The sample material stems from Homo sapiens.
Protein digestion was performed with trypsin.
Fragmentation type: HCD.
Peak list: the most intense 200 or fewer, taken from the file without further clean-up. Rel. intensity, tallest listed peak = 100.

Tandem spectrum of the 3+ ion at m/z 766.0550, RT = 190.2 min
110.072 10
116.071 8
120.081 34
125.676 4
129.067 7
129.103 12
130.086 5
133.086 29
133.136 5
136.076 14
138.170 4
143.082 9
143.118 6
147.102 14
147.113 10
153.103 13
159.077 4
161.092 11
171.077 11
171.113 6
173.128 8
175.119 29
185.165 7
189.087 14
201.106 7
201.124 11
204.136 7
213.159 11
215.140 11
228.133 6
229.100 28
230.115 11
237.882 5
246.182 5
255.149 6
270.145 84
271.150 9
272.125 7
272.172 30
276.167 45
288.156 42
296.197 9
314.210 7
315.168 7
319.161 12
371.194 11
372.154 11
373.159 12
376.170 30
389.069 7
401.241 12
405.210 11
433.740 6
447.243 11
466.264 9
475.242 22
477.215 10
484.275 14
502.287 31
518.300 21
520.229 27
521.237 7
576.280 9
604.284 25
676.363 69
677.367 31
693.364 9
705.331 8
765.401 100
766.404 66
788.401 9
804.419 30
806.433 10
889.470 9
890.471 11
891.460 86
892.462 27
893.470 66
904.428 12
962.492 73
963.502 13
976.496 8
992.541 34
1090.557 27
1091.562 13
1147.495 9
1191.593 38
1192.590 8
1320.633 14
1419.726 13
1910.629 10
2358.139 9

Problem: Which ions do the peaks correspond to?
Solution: 175.119 (y1), 276.167 (y2), 405.210 (y3), 518.300 (y4), 676.363 (y6), 804.419 (y7), 891.460 (y8), 962.492 (y9), 1090.557 (y10), 1191.593 (y11), 1320.633 (y12), 1419.726 (y13), 189.087 (b2), 288.156 (b3), 401.241 (b4), 502.287 (b5), 171.077 (b2-H2O), 270.145 (b3-H2O), 484.275 (b5-H2O), 161.092 (a2), 159.077 (AS internal), 173.128 (TV-CO internal), 185.165 (VL-CO internal), 201.106 (PM-CO internal), 201.124 (TV internal), 213.159 (VL internal), 215.140 (LT internal), 229.100 (PM internal), 230.115 (TQ internal), 296.197 (TVL-H2O internal), 314.210 (TVL internal), 376.170 (PMF internal), 475.242 (PMFV internal), 477.215 (TPMF internal), 604.284 (PMFVE internal), 705.331 (PMFVET internal), 120.081 (imm F), 271.150 (b3-H2O iso1), 677.367 (y6 iso1), 892.462 (y8 iso1), 963.502 (y9 iso1), 1091.562 (y10 iso1), 1192.590 (y11 iso1)

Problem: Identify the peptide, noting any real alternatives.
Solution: STVLTPMFVETQASQGTLQ(+0.98)TR - very high, 99%

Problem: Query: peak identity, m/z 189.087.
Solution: m/z 189.087, ion b2, the first 2 residues (ST), charge 1+.

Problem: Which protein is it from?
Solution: DNA-dependent protein kinase catalytic subunit (PRKDC, P78527), residues 2599 to 2619.

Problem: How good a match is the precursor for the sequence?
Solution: We calculate m/z 766.0545, so the error is +0.7 ppm.

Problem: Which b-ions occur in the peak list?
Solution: b2, b3, b4 and b5.